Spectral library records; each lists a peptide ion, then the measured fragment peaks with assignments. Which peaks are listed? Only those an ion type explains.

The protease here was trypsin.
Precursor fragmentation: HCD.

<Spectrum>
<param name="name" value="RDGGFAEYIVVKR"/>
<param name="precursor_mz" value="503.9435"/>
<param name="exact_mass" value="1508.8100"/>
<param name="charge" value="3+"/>
<mz_values>136.076 175.119 201.087 249.160 251.179 277.155 286.188 302.646 303.215 307.722 367.168 386.179 389.253 402.283 444.768 448.700 484.327 501.352 533.248 576.290 604.286 614.437 705.333 733.329 777.500 868.398 888.533 896.393 906.542 981.481 1009.477</mz_values>
<intensity_values>61 20 4 7 9 3 4 4 9 8 5 9 9 34 4 3 3 95 34 11 40 52 12 100 35 11 3 54 11 5 12</intensity_values>
<assignment>"immonium Y" "y1" "int(AE)" "int(YI-CO)" "y4++" "int(YI)" "y2-NH3" "b6++" "y2" "y5++" "b7++" "b4" "y6++" "y3" "y7-H2O++" "b8++" "y4-NH3" "y4" "b5" "a6" "b6" "y5" "a7" "b7" "y6" "a8" "y7-H2O" "b8" "y7" "a9" "b9"</assignment>
</Spectrum>
Certainty: 99%

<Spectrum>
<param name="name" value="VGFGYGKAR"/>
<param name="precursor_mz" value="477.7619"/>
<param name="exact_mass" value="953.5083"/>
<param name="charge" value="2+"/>
<mz_values>120.081 129.102 136.076 157.097 175.119 177.102 186.124 205.097 246.156 262.119 297.672 304.166 326.183 333.193 361.187 374.251 399.718 428.228 431.274 468.757 594.338 634.333 651.360 798.429 855.450</mz_values>
<intensity_values>60 20 11 14 10 16 2 8 5 7 7 3 26 2 3 4 53 66 41 8 29 4 100 29 61</intensity_values>
<assignment>"immonium F" "a2" "immonium Y" "b2" "y1" "int(GF-CO)" "int(GK)" "int(GF)" "y2" "int(GFG)" "y5++" "b3" "y6++" "a4" "b4" "y3" "y7++" "y8++" "y4" "p-H2O++" "y5" "y6-NH3" "y6" "y7" "y8"</assignment>
</Spectrum>
Certainty: 99%